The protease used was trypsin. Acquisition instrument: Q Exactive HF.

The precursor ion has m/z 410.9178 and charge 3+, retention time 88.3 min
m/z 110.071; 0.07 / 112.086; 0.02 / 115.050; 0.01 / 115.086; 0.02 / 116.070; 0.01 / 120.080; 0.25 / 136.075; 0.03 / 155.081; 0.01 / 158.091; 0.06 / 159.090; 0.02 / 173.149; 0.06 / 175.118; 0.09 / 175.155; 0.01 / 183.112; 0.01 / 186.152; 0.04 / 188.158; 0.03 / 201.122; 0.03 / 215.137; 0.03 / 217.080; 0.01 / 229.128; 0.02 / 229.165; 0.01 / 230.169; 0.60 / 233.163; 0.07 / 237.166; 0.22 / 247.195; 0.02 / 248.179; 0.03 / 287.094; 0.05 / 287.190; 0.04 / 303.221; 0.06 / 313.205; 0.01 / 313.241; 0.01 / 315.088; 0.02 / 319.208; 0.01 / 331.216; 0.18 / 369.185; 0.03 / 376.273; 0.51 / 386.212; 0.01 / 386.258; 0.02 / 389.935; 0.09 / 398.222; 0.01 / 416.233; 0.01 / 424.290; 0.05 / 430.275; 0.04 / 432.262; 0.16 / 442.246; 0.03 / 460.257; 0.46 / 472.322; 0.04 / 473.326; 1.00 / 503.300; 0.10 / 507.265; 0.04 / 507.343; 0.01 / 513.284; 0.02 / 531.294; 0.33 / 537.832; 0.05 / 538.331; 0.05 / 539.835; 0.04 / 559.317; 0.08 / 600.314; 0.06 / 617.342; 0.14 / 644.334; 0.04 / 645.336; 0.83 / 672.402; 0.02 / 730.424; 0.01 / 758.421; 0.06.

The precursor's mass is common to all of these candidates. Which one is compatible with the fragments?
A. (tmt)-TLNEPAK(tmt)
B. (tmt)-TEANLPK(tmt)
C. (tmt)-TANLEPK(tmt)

B, which is (tmt)-TEANLPK(tmt).

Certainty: very high, 99%
Ions assigned: y1 (376.27) | y2 (473.33) | y2(2+) (237.17) | b1 (331.22) | b2 (460.26) | b3 (531.29) | b4 (645.34) | b5 (758.42) | b2-H2O (442.25) | b3-H2O (513.28) | a1 (303.22) | a2 (432.26) | a3 (503.30) | a4 (617.34) | a5 (730.42) | cleaved tag (230.17)